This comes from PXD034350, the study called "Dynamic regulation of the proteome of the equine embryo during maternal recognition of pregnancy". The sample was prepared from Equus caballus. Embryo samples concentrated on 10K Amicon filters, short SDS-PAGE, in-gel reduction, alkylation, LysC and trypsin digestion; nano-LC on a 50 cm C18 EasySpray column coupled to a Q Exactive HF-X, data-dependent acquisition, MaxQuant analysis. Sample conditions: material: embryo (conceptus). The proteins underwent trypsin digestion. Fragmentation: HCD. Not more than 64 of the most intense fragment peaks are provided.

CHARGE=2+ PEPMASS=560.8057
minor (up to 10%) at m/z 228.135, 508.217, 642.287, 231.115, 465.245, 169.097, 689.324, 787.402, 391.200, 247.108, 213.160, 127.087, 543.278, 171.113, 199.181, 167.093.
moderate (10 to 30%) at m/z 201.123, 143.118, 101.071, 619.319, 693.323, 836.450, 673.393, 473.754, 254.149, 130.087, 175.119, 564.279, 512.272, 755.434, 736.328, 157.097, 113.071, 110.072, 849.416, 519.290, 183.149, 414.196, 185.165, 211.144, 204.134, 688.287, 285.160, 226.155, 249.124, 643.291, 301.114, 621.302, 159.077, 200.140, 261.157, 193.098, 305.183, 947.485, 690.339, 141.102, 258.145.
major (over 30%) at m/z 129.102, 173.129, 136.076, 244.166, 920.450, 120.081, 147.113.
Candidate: GVQYLNE(+57.02)IK (moderate)
Assigned peaks: [(129.102, "a2"), (136.076, "imm Y"), (147.113, "y1"), (101.071, "imm Q"), (836.450, "y6"), (673.393, "y5"), (473.754, "y7-H2O++"), (130.087, "y1-NH3"), (157.097, "b2"), (414.196, "internal LNE(+57.02)"), (285.160, "b3"), (947.485, "y7-NH3"), (391.200, "internal VQY"), (543.278, "y4-NH3")]